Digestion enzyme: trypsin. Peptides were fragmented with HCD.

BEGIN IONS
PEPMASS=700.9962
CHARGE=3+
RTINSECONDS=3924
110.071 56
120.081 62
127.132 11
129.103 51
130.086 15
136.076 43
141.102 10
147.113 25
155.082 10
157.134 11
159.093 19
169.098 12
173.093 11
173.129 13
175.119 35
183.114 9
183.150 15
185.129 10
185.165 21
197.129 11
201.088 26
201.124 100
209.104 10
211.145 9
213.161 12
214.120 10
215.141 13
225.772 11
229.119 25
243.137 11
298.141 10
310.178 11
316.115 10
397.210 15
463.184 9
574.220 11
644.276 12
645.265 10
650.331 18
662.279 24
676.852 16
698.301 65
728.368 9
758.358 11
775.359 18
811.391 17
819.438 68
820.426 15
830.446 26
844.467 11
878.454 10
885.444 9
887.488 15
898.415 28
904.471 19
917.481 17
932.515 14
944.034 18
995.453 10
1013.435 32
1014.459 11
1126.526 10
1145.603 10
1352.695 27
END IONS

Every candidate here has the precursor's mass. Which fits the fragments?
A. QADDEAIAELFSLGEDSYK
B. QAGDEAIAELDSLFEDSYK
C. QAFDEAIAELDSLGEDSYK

C, sequence QAFDEAIAELDSLGEDSYK. Matching the b and y ions to the spectrum gives 6 for A, 3 for B and 10 for C.

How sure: 90%
Marked peaks: y1 (147.113), y2 (310.178), y3 (397.210), y6 (698.301), y7 (811.391), y8 (898.415), y9 (1013.435), y10 (1126.526), b6 (662.279), b7 (775.359), y1-H2O (129.103), y1-NH3 (130.086), b5-NH3 (574.220), b6-H2O (644.276), internal DEA (316.115), internal AFDE (463.184), immonium F (120.081), immonium Y (136.076)